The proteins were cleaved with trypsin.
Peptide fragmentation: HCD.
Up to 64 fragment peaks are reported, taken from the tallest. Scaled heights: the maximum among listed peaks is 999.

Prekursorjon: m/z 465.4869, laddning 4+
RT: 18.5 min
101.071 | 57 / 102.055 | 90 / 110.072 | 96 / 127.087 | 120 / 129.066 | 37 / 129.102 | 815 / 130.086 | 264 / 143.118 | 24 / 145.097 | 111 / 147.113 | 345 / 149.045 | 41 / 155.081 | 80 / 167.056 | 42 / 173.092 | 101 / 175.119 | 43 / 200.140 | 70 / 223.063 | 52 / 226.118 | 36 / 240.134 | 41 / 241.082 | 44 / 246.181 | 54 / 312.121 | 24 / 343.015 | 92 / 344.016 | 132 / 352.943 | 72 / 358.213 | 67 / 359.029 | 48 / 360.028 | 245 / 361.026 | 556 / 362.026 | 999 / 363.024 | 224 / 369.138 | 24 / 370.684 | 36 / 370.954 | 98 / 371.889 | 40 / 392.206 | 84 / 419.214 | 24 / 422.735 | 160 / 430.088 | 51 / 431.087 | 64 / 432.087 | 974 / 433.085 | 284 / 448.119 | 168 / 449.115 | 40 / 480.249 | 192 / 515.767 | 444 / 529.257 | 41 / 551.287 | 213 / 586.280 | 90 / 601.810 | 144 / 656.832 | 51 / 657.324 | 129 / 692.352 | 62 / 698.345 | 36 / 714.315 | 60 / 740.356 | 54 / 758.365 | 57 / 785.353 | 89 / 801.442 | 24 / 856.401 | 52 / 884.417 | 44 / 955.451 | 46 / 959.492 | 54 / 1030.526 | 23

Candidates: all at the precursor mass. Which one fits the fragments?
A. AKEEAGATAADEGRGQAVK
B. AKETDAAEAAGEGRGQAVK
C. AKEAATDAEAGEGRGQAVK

(A)

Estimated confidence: 0.99
Peak annotations: 101.071: imm Q | 102.055: imm E | 129.102: y(1)-H2O | 130.086: y(1)-NH3 | 147.113: y(1) | 200.140: b(2) | 246.181: y(2) | 358.213: y(7) 2+ | 370.684: b(8)-H2O 2+ | 422.735: y(8) 2+ | 480.249: y(9) 2+ | 515.767: y(10) 2+ | 529.257: b(5) | 551.287: y(11) 2+ | 586.280: b(6) | 601.810: y(12) 2+ | 656.832: y(14)-H2O 2+ | 657.324: b(7) | 692.352: y(15)-H2O 2+ | 740.356: b(8)-H2O | 758.365: b(8) | 959.492: y(9) | 1030.526: y(10)